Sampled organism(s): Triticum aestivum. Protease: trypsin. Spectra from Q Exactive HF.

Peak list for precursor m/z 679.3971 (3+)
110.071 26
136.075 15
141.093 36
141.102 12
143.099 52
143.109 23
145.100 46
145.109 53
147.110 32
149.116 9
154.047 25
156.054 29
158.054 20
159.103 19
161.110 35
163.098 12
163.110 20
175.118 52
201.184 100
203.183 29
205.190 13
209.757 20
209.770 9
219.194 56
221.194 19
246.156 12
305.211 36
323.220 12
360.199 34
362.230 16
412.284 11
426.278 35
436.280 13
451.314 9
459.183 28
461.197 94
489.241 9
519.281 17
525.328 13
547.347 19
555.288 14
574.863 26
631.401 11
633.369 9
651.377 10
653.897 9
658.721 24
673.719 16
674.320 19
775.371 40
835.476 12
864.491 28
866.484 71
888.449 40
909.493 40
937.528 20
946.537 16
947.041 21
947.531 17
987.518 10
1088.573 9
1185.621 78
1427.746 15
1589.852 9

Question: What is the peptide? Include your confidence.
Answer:
1) (itraq8)-GGK(itraq8)PTVITNAEGQR - very high, 99%

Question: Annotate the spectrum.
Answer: 175.118 (y1), 305.211 (cleaved tag), 360.199 (y3), 362.230 (b1), 426.278 (b3 2+), 489.241 (y4), 525.328 (b5 2+), 574.863 (b6 2+), 631.401 (b7 2+), 673.719 (precursor-NH3 3+), 674.320 (y6), 775.371 (y7), 888.449 (y8), 987.518 (y9), 1088.573 (y10), 1185.621 (y11)

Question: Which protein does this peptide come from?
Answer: Uncharacterized protein (LOC123102745, A0A3B6KEP5), residues 71 to 84; the same sequence is also encoded elsewhere (other genes: 5).

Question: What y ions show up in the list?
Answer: y1, y3, y4, y6, y7, y8, y9, y10 and y11.